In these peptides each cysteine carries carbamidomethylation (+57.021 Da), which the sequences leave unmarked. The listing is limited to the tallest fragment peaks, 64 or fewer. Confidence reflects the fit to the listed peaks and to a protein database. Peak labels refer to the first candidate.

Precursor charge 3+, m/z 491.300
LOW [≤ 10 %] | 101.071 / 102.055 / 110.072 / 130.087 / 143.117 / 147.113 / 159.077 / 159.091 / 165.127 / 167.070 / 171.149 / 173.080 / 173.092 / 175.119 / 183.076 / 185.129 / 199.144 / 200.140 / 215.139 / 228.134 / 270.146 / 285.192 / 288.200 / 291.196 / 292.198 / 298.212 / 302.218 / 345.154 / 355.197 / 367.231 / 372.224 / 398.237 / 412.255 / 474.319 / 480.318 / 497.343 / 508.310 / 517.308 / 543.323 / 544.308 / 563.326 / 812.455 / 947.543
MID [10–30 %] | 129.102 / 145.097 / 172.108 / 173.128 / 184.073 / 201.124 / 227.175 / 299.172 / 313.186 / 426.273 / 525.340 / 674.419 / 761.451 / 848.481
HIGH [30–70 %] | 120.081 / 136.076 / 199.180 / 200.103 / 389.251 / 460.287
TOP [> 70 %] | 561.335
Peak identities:
ion	m/z
y2	302.218
y3	389.251
y4	460.287
y5	561.335
y6	674.419
y7	761.451
y8	848.481
y9	947.543
b2	227.175
b3	298.212
b4	426.273
b5	525.340
y1-NH3	172.108
y2-NH3	285.192
y3-NH3	372.224
y5-H2O	543.323
y5-NH3	544.308
b5-NH3	508.310
a2	199.180
a5	497.343
int TA-CO	145.097
int AS	159.077
int VV-CO	171.149
int TA	173.092
int SI-CO	173.128
int IA	185.129
int VV	199.144
int AQ	200.103
int QV-CO	200.140
int SI	201.124
int IT	215.139
int QV	228.134
int AQV	299.172
int IAQ	313.186
int AQVV	398.237
int IAQV	412.255
Imm-Q	101.071
Rank 1: LIAQVVSSITASLR[Methyl]
Match confidence: moderate

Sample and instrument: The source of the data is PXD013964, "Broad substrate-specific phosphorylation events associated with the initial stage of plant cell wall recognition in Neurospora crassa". The origin of the sample is Neurospora crassa. Conditions of this sample: strain: FGSC 2489; genotype: wild type; medium: Vogel's salts, pre-grown on 2% sucrose; treatment: glucomannodextrins; dose: 2 mM; time: 2 minute. Digest: trypsin. Acquisition instrument: Q Exactive.